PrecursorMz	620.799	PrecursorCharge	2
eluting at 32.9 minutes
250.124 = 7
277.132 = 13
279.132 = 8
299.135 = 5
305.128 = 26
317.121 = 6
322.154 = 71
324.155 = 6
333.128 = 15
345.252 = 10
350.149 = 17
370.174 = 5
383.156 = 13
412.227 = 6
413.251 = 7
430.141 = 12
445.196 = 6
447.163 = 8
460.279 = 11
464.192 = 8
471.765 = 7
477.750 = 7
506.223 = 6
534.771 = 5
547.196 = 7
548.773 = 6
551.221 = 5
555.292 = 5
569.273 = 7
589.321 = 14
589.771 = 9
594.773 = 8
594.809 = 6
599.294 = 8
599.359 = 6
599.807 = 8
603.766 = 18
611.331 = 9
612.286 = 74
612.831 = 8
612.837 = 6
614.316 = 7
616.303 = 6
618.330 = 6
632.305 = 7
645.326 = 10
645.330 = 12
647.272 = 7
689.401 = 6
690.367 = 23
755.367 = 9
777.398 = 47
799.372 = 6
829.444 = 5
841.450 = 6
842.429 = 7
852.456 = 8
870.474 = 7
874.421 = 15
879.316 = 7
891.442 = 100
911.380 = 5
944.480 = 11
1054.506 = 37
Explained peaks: 345.252 y3 +VVK; 460.279 y4 +D; 589.321 y5 +E; 690.367 y6 +T; 777.398 y7 +S; 891.442 y8 +N; 1054.506 y9 +Y; 350.149 b2 +WY; 464.192 b3 +N; 551.221 b4 +S; 874.421 y8-NH3; 447.163 b3-NH3; 879.316 b7-NH3; 322.154 a2; 612.286 parent-NH3++; 445.196 int. TEDV
Best match: WYNSTEDVVK
Confidence: 0.99
Chemical formula: C56H81N13O19
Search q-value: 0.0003
Order not shown by the fragments: V8-K10

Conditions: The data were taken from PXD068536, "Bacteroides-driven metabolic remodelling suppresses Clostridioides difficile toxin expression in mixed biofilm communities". Sample source (organism): Phocaeicola dorei CL02T00C15. Experimental condition: strain: CL02T00C15; medium: SAB+ broth. Proteins were digested with trypsin. Spectra from timsTOF Pro.